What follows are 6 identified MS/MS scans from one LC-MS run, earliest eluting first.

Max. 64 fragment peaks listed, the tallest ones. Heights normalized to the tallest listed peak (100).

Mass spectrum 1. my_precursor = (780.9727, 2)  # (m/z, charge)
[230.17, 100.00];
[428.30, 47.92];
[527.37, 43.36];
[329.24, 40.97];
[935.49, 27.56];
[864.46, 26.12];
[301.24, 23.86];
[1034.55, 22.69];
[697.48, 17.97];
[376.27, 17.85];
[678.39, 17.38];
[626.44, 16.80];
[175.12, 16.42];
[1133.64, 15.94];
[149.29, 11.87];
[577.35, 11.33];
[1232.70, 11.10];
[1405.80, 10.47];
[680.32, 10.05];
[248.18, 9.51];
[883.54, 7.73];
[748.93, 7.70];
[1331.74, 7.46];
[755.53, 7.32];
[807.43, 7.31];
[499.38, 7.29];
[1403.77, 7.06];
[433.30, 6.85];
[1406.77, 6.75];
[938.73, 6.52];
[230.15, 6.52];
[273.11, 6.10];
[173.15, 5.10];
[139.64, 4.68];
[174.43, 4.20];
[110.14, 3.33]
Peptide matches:
* (+229.16)-VVVVAGETGSGK(+229.16): 0.99
Explained intensity: 78% | Backbone bonds with an ion: 10 of 11 | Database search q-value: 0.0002
Marked peaks:
376.27 y1
433.30 y2
577.35 y4
678.39 y5
807.43 y6
864.46 y7
935.49 y8
1034.55 y9
1133.64 y10
1232.70 y11
329.24 b1
428.30 b2
527.37 b3
626.44 b4
697.48 b5
883.54 b7
301.24 a1
499.38 a3
230.17 cleaved tag

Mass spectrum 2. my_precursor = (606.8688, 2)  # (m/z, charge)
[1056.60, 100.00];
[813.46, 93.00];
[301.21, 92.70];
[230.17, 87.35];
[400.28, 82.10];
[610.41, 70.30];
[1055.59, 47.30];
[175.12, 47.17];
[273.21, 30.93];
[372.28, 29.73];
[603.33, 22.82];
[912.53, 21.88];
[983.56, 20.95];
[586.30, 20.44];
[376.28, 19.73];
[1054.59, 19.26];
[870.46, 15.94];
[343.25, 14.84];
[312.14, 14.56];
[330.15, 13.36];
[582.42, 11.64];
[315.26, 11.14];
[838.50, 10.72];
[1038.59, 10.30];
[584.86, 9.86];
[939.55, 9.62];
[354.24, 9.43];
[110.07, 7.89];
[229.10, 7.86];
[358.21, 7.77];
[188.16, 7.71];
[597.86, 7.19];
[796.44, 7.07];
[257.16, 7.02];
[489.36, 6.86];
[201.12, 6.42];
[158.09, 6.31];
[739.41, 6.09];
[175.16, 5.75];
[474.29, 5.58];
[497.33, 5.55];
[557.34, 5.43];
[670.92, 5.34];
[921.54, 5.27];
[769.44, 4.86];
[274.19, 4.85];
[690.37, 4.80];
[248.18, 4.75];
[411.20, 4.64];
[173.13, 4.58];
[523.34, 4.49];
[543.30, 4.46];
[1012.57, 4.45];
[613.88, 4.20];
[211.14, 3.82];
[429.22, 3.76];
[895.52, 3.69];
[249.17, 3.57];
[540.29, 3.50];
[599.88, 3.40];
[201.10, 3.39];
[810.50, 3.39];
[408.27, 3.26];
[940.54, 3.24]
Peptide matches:
* (+229.16)-AVPLPMTVR: 0.99
Explained intensity: 66% | Backbone bonds with an ion: 7 of 8 | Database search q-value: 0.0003
Marked peaks:
175.12 y1
274.19 y2
603.33 y5
813.46 y7
912.53 y8
301.21 b1
400.28 b2
497.33 b3
610.41 b4
838.50 b6
939.55 b7
158.09 y1-NH3
257.16 y2-NH3
358.21 y3-NH3
586.30 y5-NH3
796.44 y7-NH3
921.54 b7-H2O
273.21 a1
372.28 a2
582.42 a4
597.86 prec-H2O^2
173.13 internal TV-CO
201.10 internal PM-CO
201.12 internal TV
211.14 internal PL
229.10 internal PM
312.14 internal PMT-H2O
330.15 internal PMT
429.22 internal PMTV
540.29 internal PLPMT
230.17 cleaved tag

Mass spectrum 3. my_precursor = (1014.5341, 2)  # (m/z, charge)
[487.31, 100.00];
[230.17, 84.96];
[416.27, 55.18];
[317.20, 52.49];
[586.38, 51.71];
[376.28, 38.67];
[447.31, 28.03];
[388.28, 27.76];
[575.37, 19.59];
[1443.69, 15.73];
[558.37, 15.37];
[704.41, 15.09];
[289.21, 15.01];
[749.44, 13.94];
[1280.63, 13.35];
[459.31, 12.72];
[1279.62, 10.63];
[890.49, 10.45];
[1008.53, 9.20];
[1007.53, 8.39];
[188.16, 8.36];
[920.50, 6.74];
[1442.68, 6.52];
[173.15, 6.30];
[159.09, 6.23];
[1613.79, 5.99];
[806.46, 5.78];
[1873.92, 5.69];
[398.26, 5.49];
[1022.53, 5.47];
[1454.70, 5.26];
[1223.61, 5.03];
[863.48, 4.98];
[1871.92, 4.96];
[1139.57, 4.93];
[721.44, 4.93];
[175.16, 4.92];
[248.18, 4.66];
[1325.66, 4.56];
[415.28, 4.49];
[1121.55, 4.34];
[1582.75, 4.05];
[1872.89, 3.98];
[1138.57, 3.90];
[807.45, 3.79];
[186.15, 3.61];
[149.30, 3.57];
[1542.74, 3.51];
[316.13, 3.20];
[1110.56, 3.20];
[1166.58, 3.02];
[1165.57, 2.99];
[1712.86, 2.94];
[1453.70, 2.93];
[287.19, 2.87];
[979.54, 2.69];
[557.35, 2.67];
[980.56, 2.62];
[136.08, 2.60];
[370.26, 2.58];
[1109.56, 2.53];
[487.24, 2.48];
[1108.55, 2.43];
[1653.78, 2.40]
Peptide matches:
* (+229.16)-SVAVYGGGSMWEQAK(+229.16): 0.99
Explained intensity: 81% | Backbone bonds with an ion: 14 of 14 | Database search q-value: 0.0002
Marked peaks:
376.28 y1
447.31 y2
575.37 y3
704.41 y4
890.49 y5
1108.55 y7
1165.57 y8
1279.62 y10
1442.68 y11
317.20 b1
416.27 b2
487.31 b3
586.38 b4
749.44 b5
806.46 b6
863.48 b7
920.50 b8
1007.53 b9
1138.57 b10
1453.70 b12
398.26 b2-H2O
289.21 a1
388.28 a2
459.31 a3
721.44 a5
979.54 a9
136.08 immonium Y
159.09 immonium W
230.17 cleaved tag
1008.53 b9 13C
1109.56 y7 13C
1110.56 y7 13C2
1139.57 b10 13C
1280.63 y10 13C

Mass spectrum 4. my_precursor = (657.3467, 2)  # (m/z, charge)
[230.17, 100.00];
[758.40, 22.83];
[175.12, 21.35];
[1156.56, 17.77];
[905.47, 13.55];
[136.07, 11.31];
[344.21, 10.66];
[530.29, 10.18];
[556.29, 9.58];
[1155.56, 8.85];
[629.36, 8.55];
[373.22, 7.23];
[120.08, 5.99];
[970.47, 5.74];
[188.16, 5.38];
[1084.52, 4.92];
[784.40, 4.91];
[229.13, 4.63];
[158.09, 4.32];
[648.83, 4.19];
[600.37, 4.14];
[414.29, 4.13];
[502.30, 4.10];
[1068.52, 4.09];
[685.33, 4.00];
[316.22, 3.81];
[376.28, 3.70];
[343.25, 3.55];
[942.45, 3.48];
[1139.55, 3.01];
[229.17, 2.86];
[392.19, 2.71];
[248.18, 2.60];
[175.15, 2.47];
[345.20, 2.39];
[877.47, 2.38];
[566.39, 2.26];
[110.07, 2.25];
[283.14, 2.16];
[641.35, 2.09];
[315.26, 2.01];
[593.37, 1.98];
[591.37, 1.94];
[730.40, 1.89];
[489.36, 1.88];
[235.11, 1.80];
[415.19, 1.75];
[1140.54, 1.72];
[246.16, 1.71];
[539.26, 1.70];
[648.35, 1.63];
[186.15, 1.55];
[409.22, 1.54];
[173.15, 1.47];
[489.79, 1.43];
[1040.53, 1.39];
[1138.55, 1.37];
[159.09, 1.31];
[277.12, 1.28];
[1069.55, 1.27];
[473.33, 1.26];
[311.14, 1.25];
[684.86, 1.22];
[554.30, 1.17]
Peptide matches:
* (+229.16)-NWVEFYAR: 0.99
Explained intensity: 72% | Backbone bonds with an ion: 7 of 7 | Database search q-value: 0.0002
Marked peaks:
175.12 y1
246.16 y2
409.22 y3
556.29 y4
685.33 y5
784.40 y6
970.47 y7
344.21 b1
530.29 b2
629.36 b3
758.40 b4
905.47 b5
1068.52 b6
158.09 y1-NH3
229.13 y2-NH3
392.19 y3-NH3
539.26 y4-NH3
316.22 a1
502.30 a2
877.47 a5
648.83 prec-NH3^2
235.11 internal YA
277.12 internal EF
283.14 internal FY-CO
311.14 internal FY
415.19 internal WVE
120.08 immonium F
136.07 immonium Y
159.09 immonium W
230.17 cleaved tag

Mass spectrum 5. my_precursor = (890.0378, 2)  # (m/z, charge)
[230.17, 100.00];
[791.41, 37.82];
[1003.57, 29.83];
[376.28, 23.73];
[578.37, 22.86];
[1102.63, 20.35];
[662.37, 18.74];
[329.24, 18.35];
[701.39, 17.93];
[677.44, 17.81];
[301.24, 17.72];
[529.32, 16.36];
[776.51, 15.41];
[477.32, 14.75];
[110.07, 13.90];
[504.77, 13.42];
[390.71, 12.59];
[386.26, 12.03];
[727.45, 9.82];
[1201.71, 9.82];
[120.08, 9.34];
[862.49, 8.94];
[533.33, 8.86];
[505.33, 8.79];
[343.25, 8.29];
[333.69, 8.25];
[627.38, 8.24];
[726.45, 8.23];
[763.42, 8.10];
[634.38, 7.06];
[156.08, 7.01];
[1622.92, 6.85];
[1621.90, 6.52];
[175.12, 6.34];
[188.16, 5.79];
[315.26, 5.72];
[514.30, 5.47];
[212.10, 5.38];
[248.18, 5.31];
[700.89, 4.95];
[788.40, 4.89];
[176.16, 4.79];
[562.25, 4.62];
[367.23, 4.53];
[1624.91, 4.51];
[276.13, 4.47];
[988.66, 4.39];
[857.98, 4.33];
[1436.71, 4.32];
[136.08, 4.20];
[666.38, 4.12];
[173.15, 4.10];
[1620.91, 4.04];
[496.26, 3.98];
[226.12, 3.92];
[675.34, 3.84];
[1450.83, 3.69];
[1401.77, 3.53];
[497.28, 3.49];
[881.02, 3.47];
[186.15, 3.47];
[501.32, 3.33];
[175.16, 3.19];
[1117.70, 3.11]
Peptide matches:
* (+229.16)-VGFEEVIVVTTK(+229.16): 0.99
Explained intensity: 60% | Backbone bonds with an ion: 10 of 11 | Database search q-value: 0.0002
Marked peaks:
376.28 y1
477.32 y2
578.37 y3
677.44 y4
776.51 y5
988.66 y7
1117.70 y8
1450.83 y11
329.24 b1
386.26 b2
533.33 b3
662.37 b4
791.41 b5
1003.57 b7
1102.63 b8
1201.71 b9
301.24 a1
505.33 a3
634.38 a4
763.42 a5
120.08 immonium F
230.17 cleaved tag

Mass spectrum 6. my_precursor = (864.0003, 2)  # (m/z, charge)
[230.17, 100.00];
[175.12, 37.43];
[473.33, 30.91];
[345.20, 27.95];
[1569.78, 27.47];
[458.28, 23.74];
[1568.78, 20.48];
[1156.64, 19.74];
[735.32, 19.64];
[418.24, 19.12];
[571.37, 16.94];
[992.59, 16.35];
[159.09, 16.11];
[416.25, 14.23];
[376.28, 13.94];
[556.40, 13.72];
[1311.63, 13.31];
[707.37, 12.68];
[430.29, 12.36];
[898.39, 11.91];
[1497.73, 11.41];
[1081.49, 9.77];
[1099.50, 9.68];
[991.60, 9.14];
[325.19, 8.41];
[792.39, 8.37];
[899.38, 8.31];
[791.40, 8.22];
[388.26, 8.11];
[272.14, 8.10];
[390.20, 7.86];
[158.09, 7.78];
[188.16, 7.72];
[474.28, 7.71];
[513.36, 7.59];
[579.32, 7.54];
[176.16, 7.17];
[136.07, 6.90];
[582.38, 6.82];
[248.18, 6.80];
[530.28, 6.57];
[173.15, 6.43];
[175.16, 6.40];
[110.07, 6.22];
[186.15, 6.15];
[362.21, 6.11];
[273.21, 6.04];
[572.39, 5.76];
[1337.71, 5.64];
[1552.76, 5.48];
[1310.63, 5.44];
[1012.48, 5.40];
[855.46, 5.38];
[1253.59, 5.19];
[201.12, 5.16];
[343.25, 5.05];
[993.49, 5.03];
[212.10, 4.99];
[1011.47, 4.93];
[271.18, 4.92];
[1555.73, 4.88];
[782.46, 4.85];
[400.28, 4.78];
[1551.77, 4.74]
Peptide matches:
* (+229.16)-DILPNLVSLDVSGR: 0.90
Explained intensity: 36% | Backbone bonds with an ion: 6 of 13 | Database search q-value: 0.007
Marked peaks:
175.12 y1
418.24 y4
1156.64 y11
345.20 b1
458.28 b2
571.37 b3
782.46 b5
158.09 y1-NH3
430.29 a2
325.19 internal LPN
230.17 cleaved tag

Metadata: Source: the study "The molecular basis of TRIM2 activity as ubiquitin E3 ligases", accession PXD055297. The study covers Homo sapiens and Mus musculus. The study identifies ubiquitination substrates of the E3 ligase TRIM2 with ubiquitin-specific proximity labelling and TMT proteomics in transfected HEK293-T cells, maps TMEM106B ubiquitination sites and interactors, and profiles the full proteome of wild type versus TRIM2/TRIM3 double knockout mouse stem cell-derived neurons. Recorded for this sample: method: TMT isobaric labelling, high pH reversed-phase fractionation, nanoLC-MS/MS DDA; fraction: fraction 3. The proteins underwent trypsin digestion. Precursors were fragmented using HCD.